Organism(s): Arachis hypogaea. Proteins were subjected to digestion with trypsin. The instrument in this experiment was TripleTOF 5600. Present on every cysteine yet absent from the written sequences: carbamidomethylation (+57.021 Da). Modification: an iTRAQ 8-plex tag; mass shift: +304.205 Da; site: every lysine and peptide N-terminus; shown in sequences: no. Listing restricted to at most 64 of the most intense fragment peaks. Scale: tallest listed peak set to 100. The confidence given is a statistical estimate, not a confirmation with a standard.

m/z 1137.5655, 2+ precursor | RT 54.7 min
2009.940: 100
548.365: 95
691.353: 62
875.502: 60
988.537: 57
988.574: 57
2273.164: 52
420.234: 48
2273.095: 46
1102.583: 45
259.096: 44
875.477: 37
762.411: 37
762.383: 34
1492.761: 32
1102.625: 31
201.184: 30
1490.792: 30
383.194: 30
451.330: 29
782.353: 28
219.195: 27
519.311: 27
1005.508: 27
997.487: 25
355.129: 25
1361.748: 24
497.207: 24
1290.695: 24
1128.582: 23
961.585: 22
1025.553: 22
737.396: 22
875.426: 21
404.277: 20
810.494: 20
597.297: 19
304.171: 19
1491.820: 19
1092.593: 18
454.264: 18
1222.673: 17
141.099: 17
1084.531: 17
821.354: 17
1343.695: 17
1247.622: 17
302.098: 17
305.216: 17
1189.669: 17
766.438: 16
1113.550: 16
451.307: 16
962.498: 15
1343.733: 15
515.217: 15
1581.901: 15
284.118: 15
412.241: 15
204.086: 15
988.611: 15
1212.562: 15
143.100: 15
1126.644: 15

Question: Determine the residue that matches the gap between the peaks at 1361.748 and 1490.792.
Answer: Spacing 129.044 -> glutamate (E), residue mass 129.043.

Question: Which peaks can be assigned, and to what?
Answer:
305.216  intact tag
420.234  b1+
519.311  b2+
691.353  b4+
762.383  b5+
875.477  b6+
988.574  b7+
1102.625  b8+
1128.582  precursor-H2O++
1290.695  b10+
1343.695  b11-H2O+
1361.748  b11+
1490.792  b12+
2009.940  b16+

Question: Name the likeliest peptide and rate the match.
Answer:
1. DVGDALLNSTAEEENFVF [0.99]

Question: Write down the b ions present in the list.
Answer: b1, b2, b4, b5, b6, b7, b8, b10, b11, b12 and b16.